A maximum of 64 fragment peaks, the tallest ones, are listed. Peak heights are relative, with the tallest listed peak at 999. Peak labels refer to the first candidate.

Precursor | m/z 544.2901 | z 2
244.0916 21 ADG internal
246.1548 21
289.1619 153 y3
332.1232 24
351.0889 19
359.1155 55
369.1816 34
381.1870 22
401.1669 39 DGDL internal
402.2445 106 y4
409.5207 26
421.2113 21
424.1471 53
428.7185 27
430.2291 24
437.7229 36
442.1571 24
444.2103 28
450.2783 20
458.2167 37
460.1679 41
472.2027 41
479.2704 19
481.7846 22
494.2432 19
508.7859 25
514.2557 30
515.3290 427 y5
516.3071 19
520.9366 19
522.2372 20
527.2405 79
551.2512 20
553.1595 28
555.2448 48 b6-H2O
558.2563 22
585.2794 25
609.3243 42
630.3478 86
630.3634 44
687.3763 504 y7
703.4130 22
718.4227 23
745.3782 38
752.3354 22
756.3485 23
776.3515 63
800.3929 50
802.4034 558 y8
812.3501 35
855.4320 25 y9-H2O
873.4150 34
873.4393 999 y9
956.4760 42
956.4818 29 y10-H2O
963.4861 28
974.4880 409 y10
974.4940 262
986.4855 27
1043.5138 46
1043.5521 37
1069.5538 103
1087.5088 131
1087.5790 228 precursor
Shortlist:
* ITADGDLLGGR [99%]
Precursor error: -1.2 ppm | Matched intensity: 63% | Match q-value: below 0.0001 | Neutral mass: 1086.566 Da | Order not fixed by the main ion series: G5-D6, G9-R11

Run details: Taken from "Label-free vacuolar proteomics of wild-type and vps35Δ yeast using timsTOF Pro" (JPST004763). The sample material stems from Saccharomyces cerevisiae. Digestion protease: trypsin. The data come from timsTOF Pro.